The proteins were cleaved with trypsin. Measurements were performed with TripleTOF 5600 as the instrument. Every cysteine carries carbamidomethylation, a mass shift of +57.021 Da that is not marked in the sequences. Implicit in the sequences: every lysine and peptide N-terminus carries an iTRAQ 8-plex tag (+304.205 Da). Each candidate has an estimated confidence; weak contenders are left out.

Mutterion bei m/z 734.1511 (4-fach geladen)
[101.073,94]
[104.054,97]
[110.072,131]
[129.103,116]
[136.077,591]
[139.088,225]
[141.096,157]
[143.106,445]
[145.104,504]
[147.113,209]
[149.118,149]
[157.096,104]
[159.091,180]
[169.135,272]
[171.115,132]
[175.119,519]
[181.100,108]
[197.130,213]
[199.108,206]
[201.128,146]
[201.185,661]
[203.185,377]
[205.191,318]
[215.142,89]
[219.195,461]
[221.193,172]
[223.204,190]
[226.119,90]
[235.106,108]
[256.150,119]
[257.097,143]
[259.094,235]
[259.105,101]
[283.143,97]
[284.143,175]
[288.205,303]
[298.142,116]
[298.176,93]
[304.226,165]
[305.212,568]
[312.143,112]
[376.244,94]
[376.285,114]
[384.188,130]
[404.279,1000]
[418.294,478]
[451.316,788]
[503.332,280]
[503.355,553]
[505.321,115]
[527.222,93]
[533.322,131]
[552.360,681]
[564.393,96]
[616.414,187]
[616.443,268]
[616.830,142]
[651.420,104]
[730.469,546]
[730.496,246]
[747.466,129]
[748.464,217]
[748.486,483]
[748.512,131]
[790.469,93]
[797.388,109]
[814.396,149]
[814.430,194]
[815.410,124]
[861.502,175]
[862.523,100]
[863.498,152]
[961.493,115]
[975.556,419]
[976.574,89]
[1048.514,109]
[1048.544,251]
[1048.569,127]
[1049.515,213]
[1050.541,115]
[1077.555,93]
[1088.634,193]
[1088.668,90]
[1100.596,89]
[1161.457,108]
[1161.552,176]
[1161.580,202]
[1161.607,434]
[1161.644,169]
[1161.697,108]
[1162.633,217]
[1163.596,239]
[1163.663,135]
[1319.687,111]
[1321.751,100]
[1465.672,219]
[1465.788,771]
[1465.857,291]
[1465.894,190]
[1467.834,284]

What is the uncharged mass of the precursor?
(m/z − 1.00728) × 4 = 2932.575 Da.

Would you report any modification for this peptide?
No modifications to list.

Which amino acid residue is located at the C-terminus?
Lysine, written K.

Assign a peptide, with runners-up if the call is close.
* VVLNMNLTPTQGSYTFDPVTK [99%]

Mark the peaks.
{"451.32": "y1+", "552.36": "y2+", "651.42": "y3+", "748.49": "y4+", "863.50": "y5+", "404.28": "b1+", "503.36": "b2+", "616.44": "b3+", "730.47": "b4+", "861.50": "b5+", "975.56": "b6+", "1088.63": "b7+", "815.41": "y12-H2O++", "376.29": "a1+", "298.18": "PVT internal", "384.19": "PTQG internal", "104.05": "immonium M", "136.08": "immonium Y", "305.21": "tag ion"}

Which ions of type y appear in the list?
y1, y2, y3, y4 and y5.

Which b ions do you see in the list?
b1, b2, b3, b4, b5, b6 and b7.

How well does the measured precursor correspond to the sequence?
Error -2.6 ppm vs. calculated m/z 734.1530.